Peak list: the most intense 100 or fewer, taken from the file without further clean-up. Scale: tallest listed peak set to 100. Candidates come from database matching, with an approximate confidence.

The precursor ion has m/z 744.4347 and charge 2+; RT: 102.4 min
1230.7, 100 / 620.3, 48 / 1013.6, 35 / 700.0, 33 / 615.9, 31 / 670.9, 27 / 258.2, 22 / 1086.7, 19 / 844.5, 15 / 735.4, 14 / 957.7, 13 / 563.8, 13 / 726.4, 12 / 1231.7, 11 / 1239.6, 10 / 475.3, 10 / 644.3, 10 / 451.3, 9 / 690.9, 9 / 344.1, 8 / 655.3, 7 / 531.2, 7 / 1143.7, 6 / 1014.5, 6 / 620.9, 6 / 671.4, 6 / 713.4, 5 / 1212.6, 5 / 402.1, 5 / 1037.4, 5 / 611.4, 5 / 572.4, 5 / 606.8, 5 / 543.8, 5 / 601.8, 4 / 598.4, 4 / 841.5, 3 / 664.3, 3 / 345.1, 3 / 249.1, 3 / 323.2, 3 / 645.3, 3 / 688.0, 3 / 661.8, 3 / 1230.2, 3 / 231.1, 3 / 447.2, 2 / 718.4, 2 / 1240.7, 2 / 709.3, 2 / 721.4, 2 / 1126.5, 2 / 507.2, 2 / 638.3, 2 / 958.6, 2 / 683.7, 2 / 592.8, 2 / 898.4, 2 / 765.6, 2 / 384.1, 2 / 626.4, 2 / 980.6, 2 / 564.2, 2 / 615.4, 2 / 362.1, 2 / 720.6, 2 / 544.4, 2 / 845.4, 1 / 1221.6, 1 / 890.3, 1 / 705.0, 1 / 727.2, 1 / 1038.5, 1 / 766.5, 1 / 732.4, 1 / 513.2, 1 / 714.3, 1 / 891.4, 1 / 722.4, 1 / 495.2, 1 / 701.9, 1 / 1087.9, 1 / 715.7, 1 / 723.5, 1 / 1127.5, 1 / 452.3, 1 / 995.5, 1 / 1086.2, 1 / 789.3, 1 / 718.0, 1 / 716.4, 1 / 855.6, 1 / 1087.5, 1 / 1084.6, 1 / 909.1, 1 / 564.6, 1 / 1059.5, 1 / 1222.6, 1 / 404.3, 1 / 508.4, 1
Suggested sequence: (tmtpro)-VLDLVLEGSPAA
Confidence in the match: very strong, 99%
Mods: a TMTpro tag on the N-terminus; Mass error: -1.3 ppm; Matched intensity: 36%; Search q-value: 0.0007; Protein: Ribose ABC transport system, ATP-binding protein RbsA (KY5_6926, A0A291QKE3); Protein positions: 502-513; Organism: Streptomyces formicae; Precursor neutral mass: 1486.855 Da; Residues whose order the peaks leave open: V1-V5, P10-A12
Assignments: 258.2 (y3), 402.1 (y5), 531.2 (y6), 644.3 (y7), 844.5 (b5), 957.7 (b6), 1086.7 (b7), 1143.7 (b8), 1230.7 (b9), 1212.6 (b9-H2O), 735.4 (parent-H2O^2+), 645.3 (y7 13C), 845.4 (b5 13C), 958.6 (b6 13C), 1087.5 (b7 13C), 1231.7 (b9 13C)

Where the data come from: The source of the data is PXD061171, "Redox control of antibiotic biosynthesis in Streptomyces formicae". Organism: Streptomyces formicae. Recorded for this sample: material: whole-cell biomass; medium: SFM agar; time: 5 days growth. Protein digestion was performed with trypsin. Which instrument and fragmentation? Orbitrap Eclipse and CID. Low-resolution MS/MS; allow 0.5 m/z on fragment masses.